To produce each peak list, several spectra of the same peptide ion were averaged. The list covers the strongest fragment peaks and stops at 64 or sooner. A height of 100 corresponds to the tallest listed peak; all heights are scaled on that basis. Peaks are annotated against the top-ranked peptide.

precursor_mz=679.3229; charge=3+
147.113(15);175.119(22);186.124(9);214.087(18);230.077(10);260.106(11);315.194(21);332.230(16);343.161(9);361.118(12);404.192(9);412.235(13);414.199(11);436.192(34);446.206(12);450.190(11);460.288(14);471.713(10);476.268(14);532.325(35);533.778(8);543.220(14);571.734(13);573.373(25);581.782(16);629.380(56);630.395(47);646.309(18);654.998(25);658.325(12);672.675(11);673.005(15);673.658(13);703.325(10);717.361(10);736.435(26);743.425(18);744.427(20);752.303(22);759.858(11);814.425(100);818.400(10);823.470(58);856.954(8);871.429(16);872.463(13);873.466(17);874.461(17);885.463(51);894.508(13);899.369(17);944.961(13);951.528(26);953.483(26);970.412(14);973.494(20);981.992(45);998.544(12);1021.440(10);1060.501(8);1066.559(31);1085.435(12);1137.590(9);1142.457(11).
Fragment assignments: y1 +K (147.113) | y3 +GK (332.230) | y4 +Q (460.288) | y5 +L (573.373) | y6 +Y (736.435) | y7 +S (823.470) | y7++ (412.235) | y8 +A (894.508) | y9 +G (951.528) | y9++ (476.268) | y10 +D (1066.559) | y10++ (533.778) | y11 +A (1137.590) | y16++ (871.429) | b6 (752.303) | b7 +F (899.369) | b7++ (450.190) | b8 +A (970.412) | b9 +D (1085.435) | b9++ (543.220) | b10 +G (1142.457) | b10++ (571.734) | b9-CH4SO (1021.440)
Candidate sequences:
* FM[+15.9949]GRDEFADGASYLQGKK	very strong
Modified residues: oxidation on M2
Protein's organism: Escherichia coli
Order taken from the database: F1-M2, G3-E6, G16-K17

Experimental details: Sample from Escherichia coli. Fragmentation mode: HCD.